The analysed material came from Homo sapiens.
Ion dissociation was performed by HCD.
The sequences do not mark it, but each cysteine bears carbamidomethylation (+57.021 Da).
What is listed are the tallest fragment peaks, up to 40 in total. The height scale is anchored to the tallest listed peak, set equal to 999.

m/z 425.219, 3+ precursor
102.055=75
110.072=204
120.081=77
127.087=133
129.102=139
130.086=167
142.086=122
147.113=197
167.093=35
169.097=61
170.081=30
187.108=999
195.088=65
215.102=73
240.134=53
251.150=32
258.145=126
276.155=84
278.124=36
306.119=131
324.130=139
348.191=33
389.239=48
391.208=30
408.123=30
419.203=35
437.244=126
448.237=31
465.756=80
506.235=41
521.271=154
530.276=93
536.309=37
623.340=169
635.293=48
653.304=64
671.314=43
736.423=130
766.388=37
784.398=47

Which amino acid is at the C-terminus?
The residue is lysine (K).

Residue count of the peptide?
11 amino acid residues.

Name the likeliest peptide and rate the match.
DVEGHLSFLEK (very high)

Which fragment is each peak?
{"102.055": "E immonium", "110.072": "H immonium", "120.081": "F immonium", "129.102": "y1-H2O", "130.086": "y1-NH3", "147.113": "y1", "167.093": "int GH-CO", "187.108": "a2", "195.088": "int GH", "215.102": "b2", "251.150": "int HL", "258.145": "y2-H2O", "276.155": "y2", "306.119": "int EGH-H2O", "324.130": "int EGH", "348.191": "int LSF", "389.239": "y3", "437.244": "y7^2", "465.756": "y8^2", "521.271": "y9-H2O^2", "530.276": "y9^2", "536.309": "y4", "623.340": "y5", "736.423": "y6"}

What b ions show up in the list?
b2.

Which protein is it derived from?
Apolipoprotein A-IV (APOA4, P06727), residues 335 to 345.